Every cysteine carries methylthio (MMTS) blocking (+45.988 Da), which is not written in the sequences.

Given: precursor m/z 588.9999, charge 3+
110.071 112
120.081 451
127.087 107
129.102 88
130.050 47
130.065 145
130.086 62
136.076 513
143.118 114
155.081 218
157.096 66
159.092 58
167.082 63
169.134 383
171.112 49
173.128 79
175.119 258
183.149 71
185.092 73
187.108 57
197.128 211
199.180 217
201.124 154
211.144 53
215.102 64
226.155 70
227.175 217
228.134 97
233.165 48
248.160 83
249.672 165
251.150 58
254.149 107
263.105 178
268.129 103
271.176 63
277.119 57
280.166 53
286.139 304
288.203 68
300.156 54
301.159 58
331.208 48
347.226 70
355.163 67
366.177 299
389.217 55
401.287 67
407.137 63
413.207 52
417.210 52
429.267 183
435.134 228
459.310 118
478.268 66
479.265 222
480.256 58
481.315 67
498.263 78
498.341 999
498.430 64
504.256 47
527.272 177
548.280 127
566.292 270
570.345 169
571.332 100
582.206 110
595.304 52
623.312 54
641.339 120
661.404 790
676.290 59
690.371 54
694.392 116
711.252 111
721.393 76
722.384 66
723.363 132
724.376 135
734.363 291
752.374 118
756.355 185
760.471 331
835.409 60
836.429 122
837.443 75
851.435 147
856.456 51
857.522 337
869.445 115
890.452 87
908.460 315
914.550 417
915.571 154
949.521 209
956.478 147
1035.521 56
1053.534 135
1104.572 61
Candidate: DIHLSWVGPVYPILR 99%
Mods: none; Molecular formula: C85H129N21O20; Monoisotopic mass: 1763.9723 Da; Error: +3.2 ppm; Matched intensity: 59%; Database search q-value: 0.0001; Source protein: Cytochrome P450 4F6 (Cyp4f6, P51871); Organism: Rattus norvegicus
Explained peaks: imm. H = 110.07; int. GP-CO = 127.09; int. VG-CO = 129.10; imm. Y = 136.08; int. GP = 155.08; int. VG = 157.10; imm. W = 159.09; int. PV-CO = 169.13; y1 = 175.12; int. PI-CO = 183.15; int. PV = 197.13; int. IL-CO = 199.18; a2 = 201.12; int. PI = 211.14; int. IL = 227.18; y4++ = 249.67; int. IH = 251.15; int. VGP = 254.15; y2-NH3 = 271.18; y2 = 288.20; y5++ = 331.21; b3 = 366.18; y3 = 401.29; int. GPVY = 417.21; y7++ = 429.27; b4 = 479.27; y4-NH3 = 481.32; y4 = 498.34; b5-H2O = 548.28; b5 = 566.29; y5 = 661.40; a6 = 724.38; b6-H2O = 734.36; b6 = 752.37; y6 = 760.47; b7 = 851.44; y7 = 857.52; b8-H2O = 890.45; b8 = 908.46; y8 = 914.55; b10 = 1104.57

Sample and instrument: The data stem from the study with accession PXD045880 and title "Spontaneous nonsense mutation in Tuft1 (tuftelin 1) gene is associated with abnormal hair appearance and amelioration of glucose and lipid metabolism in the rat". The sample was prepared from Rattus norvegicus. Sample conditions: strain: BXH6 recombinant inbred; material: liver; genotype: Tuft1 nonsense mutant. Protein digestion was performed with trypsin. How were the spectra acquired? On Orbitrap Exploris 480, using HCD.